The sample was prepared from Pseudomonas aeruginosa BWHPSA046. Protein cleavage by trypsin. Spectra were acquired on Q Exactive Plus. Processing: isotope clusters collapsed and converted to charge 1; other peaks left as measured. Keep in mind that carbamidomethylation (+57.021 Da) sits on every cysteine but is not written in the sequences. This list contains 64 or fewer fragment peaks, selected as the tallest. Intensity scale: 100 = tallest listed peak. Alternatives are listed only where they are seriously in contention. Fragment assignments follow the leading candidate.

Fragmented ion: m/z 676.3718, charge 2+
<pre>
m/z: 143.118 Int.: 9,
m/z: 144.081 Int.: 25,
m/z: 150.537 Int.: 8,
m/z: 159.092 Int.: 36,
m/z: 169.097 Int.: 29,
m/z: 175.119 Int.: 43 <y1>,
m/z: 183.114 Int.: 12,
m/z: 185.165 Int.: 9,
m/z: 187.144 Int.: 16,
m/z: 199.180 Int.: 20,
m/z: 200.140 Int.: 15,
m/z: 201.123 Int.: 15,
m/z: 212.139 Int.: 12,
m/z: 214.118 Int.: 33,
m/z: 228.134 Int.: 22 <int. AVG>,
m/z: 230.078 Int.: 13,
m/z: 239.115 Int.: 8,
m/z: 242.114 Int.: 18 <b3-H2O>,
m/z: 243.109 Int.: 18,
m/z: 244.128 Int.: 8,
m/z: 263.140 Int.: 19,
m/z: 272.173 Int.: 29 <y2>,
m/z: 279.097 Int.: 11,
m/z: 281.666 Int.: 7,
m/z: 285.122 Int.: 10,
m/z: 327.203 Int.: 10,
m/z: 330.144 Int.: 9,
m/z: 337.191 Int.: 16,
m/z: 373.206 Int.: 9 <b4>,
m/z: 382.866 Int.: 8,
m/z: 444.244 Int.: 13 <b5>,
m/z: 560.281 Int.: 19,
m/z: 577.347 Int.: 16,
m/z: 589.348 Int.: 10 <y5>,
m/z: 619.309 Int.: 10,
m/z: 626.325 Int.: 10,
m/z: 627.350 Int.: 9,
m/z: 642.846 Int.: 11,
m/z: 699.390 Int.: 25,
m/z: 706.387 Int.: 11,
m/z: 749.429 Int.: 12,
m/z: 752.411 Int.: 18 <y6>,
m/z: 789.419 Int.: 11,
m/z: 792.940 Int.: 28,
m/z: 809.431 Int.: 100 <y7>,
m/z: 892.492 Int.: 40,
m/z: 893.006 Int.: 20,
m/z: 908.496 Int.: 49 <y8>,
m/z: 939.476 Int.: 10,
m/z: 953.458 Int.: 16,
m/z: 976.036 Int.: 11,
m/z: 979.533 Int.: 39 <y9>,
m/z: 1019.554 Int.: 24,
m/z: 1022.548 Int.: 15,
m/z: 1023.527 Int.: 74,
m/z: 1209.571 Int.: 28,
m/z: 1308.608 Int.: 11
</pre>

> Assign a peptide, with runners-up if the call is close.
ASTLAVGYGFIPR (confident)

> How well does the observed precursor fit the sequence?
The calculated m/z equals 676.3721; accordingly, the error equals -0.4 ppm.